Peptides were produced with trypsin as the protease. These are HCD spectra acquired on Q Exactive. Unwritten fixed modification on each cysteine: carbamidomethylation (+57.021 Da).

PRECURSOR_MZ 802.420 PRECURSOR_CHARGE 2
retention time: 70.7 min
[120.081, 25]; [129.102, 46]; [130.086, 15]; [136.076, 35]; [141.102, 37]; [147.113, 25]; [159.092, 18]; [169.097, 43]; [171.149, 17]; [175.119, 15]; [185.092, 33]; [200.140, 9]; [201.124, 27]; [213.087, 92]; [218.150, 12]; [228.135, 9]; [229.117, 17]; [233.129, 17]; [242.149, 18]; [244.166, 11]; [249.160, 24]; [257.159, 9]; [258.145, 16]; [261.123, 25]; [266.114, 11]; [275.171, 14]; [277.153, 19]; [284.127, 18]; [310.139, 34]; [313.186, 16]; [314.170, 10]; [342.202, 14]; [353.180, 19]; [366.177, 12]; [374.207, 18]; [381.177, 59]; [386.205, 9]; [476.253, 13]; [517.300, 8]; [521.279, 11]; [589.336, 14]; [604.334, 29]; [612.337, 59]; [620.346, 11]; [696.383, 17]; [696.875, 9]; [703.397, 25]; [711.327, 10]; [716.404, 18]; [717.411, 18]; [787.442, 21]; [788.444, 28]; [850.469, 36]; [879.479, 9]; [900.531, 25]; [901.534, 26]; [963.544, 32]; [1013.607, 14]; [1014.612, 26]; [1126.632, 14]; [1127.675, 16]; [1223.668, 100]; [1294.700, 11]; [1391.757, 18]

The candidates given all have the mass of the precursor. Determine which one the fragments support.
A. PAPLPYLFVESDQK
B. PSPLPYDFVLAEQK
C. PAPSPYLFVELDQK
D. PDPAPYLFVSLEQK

The answer is D. Matches among the b and y ions: 3 for A, 3 for B, 4 for C and 15 for D.

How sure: very strong
Ion assignments: {"120.08": "Imm-F", "129.10": "y1-H2O+", "130.09": "y1-NH3+", "136.08": "Imm-Y", "141.10": "internal PA-CO", "147.11": "y1+", "169.10": "internal PA", "185.09": "a2+", "201.12": "internal SL", "213.09": "b2+", "233.13": "internal PY-CO", "249.16": "internal YL-CO", "257.16": "y2-H2O+", "258.15": "y2-NH3+", "261.12": "internal PY", "275.17": "y2+", "277.15": "internal YL", "310.14": "b3+", "353.18": "a4+", "374.21": "internal PYL", "381.18": "b4+", "386.21": "y3-H2O+", "517.30": "y4+", "521.28": "internal PYLF", "604.33": "y5+", "612.34": "y10++", "620.35": "internal PYLFV", "696.38": "y12++", "703.40": "y6+", "850.47": "y7+", "963.54": "y8+", "1223.67": "y10+", "1294.70": "y11+", "1391.76": "y12+"}